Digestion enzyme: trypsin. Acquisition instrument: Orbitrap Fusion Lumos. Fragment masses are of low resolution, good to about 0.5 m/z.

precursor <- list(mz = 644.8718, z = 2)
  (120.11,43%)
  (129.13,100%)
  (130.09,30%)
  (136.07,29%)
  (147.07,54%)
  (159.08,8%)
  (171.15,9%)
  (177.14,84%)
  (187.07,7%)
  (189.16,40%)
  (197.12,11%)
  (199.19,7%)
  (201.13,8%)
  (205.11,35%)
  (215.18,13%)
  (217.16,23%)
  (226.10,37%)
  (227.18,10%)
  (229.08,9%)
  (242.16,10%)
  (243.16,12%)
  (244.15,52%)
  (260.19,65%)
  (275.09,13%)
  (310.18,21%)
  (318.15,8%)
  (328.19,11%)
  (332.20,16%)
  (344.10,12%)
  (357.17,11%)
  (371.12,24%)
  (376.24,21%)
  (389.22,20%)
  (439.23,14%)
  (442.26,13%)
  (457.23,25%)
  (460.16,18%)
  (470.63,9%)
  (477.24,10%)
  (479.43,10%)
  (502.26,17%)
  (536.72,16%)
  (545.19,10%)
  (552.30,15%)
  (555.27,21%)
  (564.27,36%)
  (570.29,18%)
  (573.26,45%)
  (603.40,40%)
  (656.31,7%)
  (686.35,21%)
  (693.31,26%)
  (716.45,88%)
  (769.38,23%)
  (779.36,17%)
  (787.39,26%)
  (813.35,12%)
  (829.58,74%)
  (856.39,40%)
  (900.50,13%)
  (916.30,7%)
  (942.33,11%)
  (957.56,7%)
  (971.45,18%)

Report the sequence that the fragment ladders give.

Converting the precursor at m/z 644.8718 (2+) to neutral mass gives 1287.729 Da.

y ladder, starting at 19.018 for water plus a proton, read from the C-terminus:
y1 147.07: +128.05 = K/Q
y2 260.19: +113.12 = L/I
y3 389.22: +129.03 = E
y4 502.26: +113.04 = L/I
y5 603.40: +101.14 = T
y6 716.45: +113.05 = L/I
y7 829.58: +113.13 = L/I
y8 957.56: +127.98 = K/Q
Subtract the last y ion from the whole peptide (MH+): 331.18 = a gap that this step does not resolve

b series read N-terminus first; origin at a proton (1.007):
b2 217.16: +216.15 = possibly D + T, or E + S (order not shown)
b3 332.20: +115.04 = D
b4 460.16: +127.96 = K/Q
b5 573.26: +113.10 = L/I
b6 686.35: +113.09 = L/I
b7 787.39: +101.04 = T
b8 900.50: +113.11 = L/I
From: last b ion; to: whole peptide (MH+ - H2O); difference: 370.23 = a gap that this step does not resolve

Partial sequence: [216.15]D(K/Q)LLTLEL(K/Q). L stands for leucine or isoleucine, which have the same mass.

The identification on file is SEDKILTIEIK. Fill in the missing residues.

SE accounts for the 216.15 gap (calc. 216.075).
Whole peptide: calculated 1287.729 Da, measured 1287.729.

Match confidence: very high, 99%
Fragment ions:
129.13	y_1-18
716.45	y_6
829.58	y_7
260.19	y_2
147.07	y_1
573.26	b_5
189.16	a_2
603.40	y_5
787.39	b_7
769.38	b_7-18
217.16	b_2
686.35	b_6
555.27	b_5-18
389.22	y_3
460.16	b_4
502.26	y_4
332.20	b_3
900.50	b_8
442.26	b_4-18
243.16	y_2-17
479.43	y_8(2+)
242.16	y_2-18
199.19	b_2-18
957.56	y_8